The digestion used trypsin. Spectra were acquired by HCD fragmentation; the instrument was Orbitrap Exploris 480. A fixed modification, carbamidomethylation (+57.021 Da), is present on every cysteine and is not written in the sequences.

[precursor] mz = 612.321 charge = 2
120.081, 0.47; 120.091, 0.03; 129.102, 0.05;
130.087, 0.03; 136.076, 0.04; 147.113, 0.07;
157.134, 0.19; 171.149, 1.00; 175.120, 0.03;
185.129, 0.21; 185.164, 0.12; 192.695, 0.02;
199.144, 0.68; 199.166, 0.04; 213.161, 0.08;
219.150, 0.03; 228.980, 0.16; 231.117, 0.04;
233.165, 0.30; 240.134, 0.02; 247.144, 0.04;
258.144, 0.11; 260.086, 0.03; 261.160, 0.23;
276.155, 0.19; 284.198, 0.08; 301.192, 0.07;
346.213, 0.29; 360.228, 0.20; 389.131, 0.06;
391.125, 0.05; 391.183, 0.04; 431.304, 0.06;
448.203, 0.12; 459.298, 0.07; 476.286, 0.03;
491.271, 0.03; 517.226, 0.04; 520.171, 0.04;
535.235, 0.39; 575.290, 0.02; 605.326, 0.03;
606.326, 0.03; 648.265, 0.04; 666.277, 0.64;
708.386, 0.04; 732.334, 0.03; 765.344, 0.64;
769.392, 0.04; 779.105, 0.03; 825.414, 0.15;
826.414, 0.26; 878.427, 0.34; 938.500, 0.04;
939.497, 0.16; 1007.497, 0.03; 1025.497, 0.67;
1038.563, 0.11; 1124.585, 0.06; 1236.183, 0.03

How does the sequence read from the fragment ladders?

The precursor m/z of 612.321 at charge 2+ translates to a neutral mass of 1222.627 Da.

y series, read from the C-terminus, beginning at water plus a proton (19.018):
y1 147.113: +128.095 = K
y2 276.155: +129.042 = E
y3 391.183: +115.028 = D
y4 448.203: +57.020 = G
y5 535.235: +87.032 = S
y6 666.277: +131.042 = M
y7 765.344: +99.067 = V
y8 878.427: +113.083 = L/I
y9 1025.497: +147.070 = F
Difference between MH+ and the last y ion: 198.14 = a mass that would fit V + V

b series, N-terminal residue first, counted from a proton (1.007):
b2 199.144: +198.137 = a mass that would fit V + V
b3 346.213: +147.069 = F
b4 459.298: +113.085 = L/I

What the steps support is {198.137}FLVMSGDEK; they leave the rest open. Read L as L or I.

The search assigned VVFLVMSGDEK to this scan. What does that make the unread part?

The gap of 198.137 is VV, calculated 198.137.
The peptide's calculated mass is 1222.627 Da.

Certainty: very strong
Fragment ions: imm F at 120.081, y1-H2O at 129.102, y1-NH3 at 130.087, y1 at 147.113, a2 at 171.149, LV-CO internal at 185.164, b2 at 199.144, LV internal at 213.161, VF-CO internal at 219.150, VM internal at 231.117, FL-CO internal at 233.165, VF internal at 247.144, y2-H2O at 258.144, SGD internal at 260.086, FL internal at 261.160, y2 at 276.155, b3 at 346.213, VFL internal at 360.228, SGDE internal at 389.131, MSGD internal at 391.125, y3 at 391.183, a4 at 431.304, y4 at 448.203, b4 at 459.298, FLVM internal at 491.271, y5-H2O at 517.226, y5 at 535.235, y6-H2O at 648.265, y6 at 666.277, y7 at 765.344, y8 at 878.427, y9-H2O at 1007.497, y9 at 1025.497